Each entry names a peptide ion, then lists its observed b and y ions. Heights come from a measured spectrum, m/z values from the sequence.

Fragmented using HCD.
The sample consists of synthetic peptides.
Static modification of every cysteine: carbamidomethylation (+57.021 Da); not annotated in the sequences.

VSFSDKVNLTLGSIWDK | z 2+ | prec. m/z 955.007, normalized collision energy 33
147.113 / 0.43 [y1]; 187.108 / 0.22 [b2]; 262.140 / 0.59 [y2]
421.208 / 0.06 [b4]; 448.219 / 1.00 [y3]; 536.235 / 0.20 [b5]
561.303 / 0.22 [y4]; 648.335 / 0.16 [y5]; 664.330 / 0.29 [b6]
687.393 / 0.04 [y12^2]; 705.357 / 0.61 [y6]; 763.398 / 0.49 [b7]
788.422 / 0.20 [y14^2]; 818.441 / 0.31 [y7]; 861.957 / 0.18 [y15^2]
877.441 / 0.20 [b8]; 905.473 / 0.27 [y16^2]; 919.488 / 0.45 [y8]
990.525 / 0.18 [b9]; 1032.572 / 0.22 [y9]; 1091.573 / 0.06 [b10]
1146.615 / 0.67 [y10]; 1245.684 / 0.37 [y11]; 1348.711 / 0.06 [b13]
1373.779 / 0.06 [y12]

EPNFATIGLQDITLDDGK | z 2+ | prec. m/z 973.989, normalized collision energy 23
147.113 / 0.01 [y1]; 204.134 / 0.09 [y2]; 319.161 / 0.09 [y3]
341.146 / 0.02 [b3]; 434.188 / 0.19 [y4]; 488.214 / 0.06 [b4]
547.272 / 0.11 [y5]; 559.251 / 0.11 [b5]; 648.320 / 0.27 [y6]
660.299 / 0.08 [b6]; 730.386 / 0.02 [y14^2]; 761.404 / 0.06 [y7]
773.383 / 0.15 [b7]; 803.920 / 0.03 [y15^2]; 830.404 / 0.03 [b8]
860.941 / 0.04 [y16^2]; 876.431 / 0.15 [y8]; 909.468 / 0.04 [y17^2]
943.488 / 0.06 [b9]; 1004.490 / 0.22 [y9]; 1071.547 / 0.02 [b10]
1117.573 / 0.12 [y10]; 1174.595 / 1.00 [y11]; 1186.574 / 0.02 [b11]
1287.679 / 0.19 [y12]; 1299.658 / 0.03 [b12]; 1388.727 / 0.25 [y13]
1459.764 / 0.10 [y14]

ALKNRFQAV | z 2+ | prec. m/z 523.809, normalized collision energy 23
185.128 / 0.25 [b2]; 429.751 / 0.62 [b7^2]; 431.748 / 1.00 [y7^2]
465.269 / 0.88 [b8^2]; 488.290 / 0.25 [y8^2]; 734.394 / 0.50 [y6]
858.494 / 0.12 [b7]; 862.489 / 0.50 [y7]

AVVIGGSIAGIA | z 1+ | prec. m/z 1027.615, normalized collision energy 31
171.113 / 0.20 [b2]; 270.181 / 1.00 [b3]; 383.265 / 0.34 [b4]
440.287 / 0.25 [b5]; 497.308 / 0.22 [b6]; 584.340 / 0.62 [b7]
697.424 / 0.19 [b8]; 768.461 / 0.19 [b9]; 825.483 / 0.29 [b10]

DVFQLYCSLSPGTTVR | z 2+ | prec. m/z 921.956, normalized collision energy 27
175.119 / 0.07 [y1]; 215.103 / 0.11 [b2]; 274.187 / 0.03 [y2]
362.171 / 0.13 [b3]; 375.235 / 0.06 [y3]; 490.230 / 0.31 [b4]
533.304 / 0.03 [y5]; 603.314 / 0.32 [b5]; 620.803 / 0.01 [y11^2]
630.357 / 1.00 [y6]; 677.345 / 0.01 [y12^2]; 717.389 / 0.65 [y7]
741.375 / 0.05 [y13^2]; 766.377 / 0.14 [b6]; 814.909 / 0.05 [y14^2]
830.473 / 0.16 [y8]; 917.505 / 0.33 [y9]; 926.408 / 0.06 [b7]
1013.440 / 0.04 [b8]; 1077.536 / 0.64 [y10]; 1126.524 / 0.03 [b9]
1213.556 / 0.04 [b10]; 1240.599 / 0.63 [y11]; 1353.683 / 0.20 [y12]
1481.742 / 0.02 [y13]

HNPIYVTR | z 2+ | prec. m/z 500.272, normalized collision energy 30
175.119 / 0.04 [y1]; 252.109 / 0.58 [b2]; 276.167 / 0.01 [y2]
374.721 / 0.02 [y6^2]; 375.235 / 0.01 [y3]; 431.743 / 0.01 [y7^2]
538.298 / 0.05 [y4]; 651.382 / 0.03 [y5]; 748.435 / 1.00 [y6]
862.478 / 0.27 [y7]

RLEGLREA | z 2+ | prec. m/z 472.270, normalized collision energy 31
219.098 / 0.06 [y2]; 270.192 / 0.17 [b2]; 363.224 / 0.97 [b6^2]
375.199 / 0.09 [y3]; 399.235 / 0.53 [b3]; 427.746 / 0.34 [b7^2]
456.257 / 0.56 [b4]; 545.304 / 0.69 [y5]; 569.341 / 0.80 [b5]
674.347 / 0.88 [y6]; 787.431 / 1.00 [y7]

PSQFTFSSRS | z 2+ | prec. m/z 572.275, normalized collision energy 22
106.050 / 0.02 [y1]; 185.092 / 0.67 [b2]; 262.151 / 0.08 [y2]
313.151 / 0.85 [b3]; 342.669 / 0.02 [y6^2]; 349.183 / 0.20 [y3]
416.203 / 0.01 [y7^2]; 436.215 / 0.52 [y4]; 460.219 / 0.60 [b4]
480.233 / 0.47 [y8^2]; 519.754 / 0.87 [b9^2]; 523.749 / 0.13 [y9^2]
561.267 / 0.31 [b5]; 583.283 / 0.82 [y5]; 684.331 / 1.00 [y6]
708.335 / 0.10 [b6]; 795.367 / 0.03 [b7]; 831.400 / 0.96 [y7]
959.458 / 0.53 [y8]; 1046.490 / 0.51 [y9]

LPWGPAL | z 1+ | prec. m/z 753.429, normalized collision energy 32
203.139 / 0.04 [y2]; 211.144 / 0.41 [b2]; 300.192 / 0.70 [y3]
357.213 / 0.46 [y4]; 397.223 / 0.31 [b3]; 454.245 / 0.56 [b4]
543.293 / 0.23 [y5]; 551.298 / 0.04 [b5]; 622.335 / 0.24 [b6]
640.345 / 1.00 [y6]

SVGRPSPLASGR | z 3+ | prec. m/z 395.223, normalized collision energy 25
187.108 / 0.06 [b2]; 232.140 / 0.01 [y2]; 292.661 / 0.01 [b6^2]
300.677 / 0.03 [y6^2]; 319.172 / 0.08 [y3]; 341.188 / 0.08 [b7^2]
390.210 / 0.26 [y4]; 397.730 / 0.02 [b8^2]; 497.283 / 0.01 [b5]
499.281 / 1.00 [y10^2]; 503.294 / 0.06 [y5]; 548.815 / 0.05 [y11^2]
584.315 / 0.07 [b6]; 600.346 / 0.02 [y6]; 784.431 / 0.02 [y8]
794.452 / 0.02 [b8]

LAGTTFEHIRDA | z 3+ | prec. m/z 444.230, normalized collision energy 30
185.128 / 0.44 [b2]; 242.150 / 0.09 [b3]; 306.167 / 0.18 [y5^2]
361.183 / 0.33 [y3]; 370.688 / 0.06 [y6^2]; 474.267 / 0.30 [y4]
494.746 / 0.43 [y8^2]; 545.270 / 0.14 [y9^2]; 573.781 / 1.00 [y10^2]
609.299 / 0.67 [y11^2]; 611.326 / 0.59 [y5]; 740.369 / 0.56 [y6]
887.437 / 0.44 [y7]; 988.485 / 0.22 [y8]